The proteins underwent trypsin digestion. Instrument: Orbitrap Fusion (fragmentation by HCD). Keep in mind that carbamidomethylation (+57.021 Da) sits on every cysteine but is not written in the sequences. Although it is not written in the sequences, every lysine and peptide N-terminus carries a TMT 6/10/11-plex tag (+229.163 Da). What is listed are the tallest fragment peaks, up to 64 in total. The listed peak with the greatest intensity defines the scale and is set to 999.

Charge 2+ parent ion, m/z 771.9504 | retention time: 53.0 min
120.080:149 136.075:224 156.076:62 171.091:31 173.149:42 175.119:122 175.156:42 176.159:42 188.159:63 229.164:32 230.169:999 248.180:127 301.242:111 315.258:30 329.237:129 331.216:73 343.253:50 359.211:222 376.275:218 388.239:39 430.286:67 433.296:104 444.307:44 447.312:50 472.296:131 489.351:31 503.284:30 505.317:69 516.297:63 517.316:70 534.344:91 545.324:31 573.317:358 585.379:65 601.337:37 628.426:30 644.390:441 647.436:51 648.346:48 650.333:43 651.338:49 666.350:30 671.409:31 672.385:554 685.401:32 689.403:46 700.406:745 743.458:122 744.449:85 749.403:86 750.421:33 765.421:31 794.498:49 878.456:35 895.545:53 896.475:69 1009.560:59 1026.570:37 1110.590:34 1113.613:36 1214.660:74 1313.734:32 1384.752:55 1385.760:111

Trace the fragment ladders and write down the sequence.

The precursor at m/z 771.9504, charge 2+, has a neutral mass of 1541.886 Da.

We read the y series from the C-terminus, starting from water plus a proton (19.018):
y1 376.275: +357.257 = K(+229.16)
y2 433.296: +57.021 = G
y3 534.344: +101.048 = T
y4 647.436: +113.092 = L/I
y5 794.498: +147.062 = F
y6 895.545: +101.047 = T
y7 1026.570: +131.025 = M
y8 1113.613: +87.043 = S
y9 1214.660: +101.047 = T
Interval from the last y ion to the full peptide (MH+): 328.23 = V with the terminal +229.16

The b series goes from the N-terminus, and its starting value is a proton (1.007):
b1 329.237: +328.230 = V with the terminal +229.16
b2 430.286: +101.049 = T
b3 517.316: +87.030 = S
b5 749.403: +232.087 = maybe M + T; order not shown
b6 896.475: +147.072 = F
b7 1009.560: +113.085 = L/I
b8 1110.590: +101.030 = T
From the end of the b ladder to the whole peptide (MH+, less water): 414.29 = maybe G + K(+229.16); order not shown

Calculated mass 1541.889 Da; matched peptide VTSMTFLTGK. Telling L from I takes more than these masses.

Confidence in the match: 0.99
Peak identities:
| m/z | ion |
|---|---|
| 376.275 | y1 |
| 433.296 | y2 |
| 534.344 | y3 |
| 647.436 | y4 |
| 794.498 | y5 |
| 895.545 | y6 |
| 1026.570 | y7 |
| 1113.613 | y8 |
| 1214.660 | y9 |
| 329.237 | b1 |
| 430.286 | b2 |
| 517.316 | b3 |
| 749.403 | b5 |
| 896.475 | b6 |
| 1009.560 | b7 |
| 1110.590 | b8 |
| 878.456 | b6-18 |
| 301.242 | a1 |
| 120.080 | immonium F |
| 230.169 | intact tag |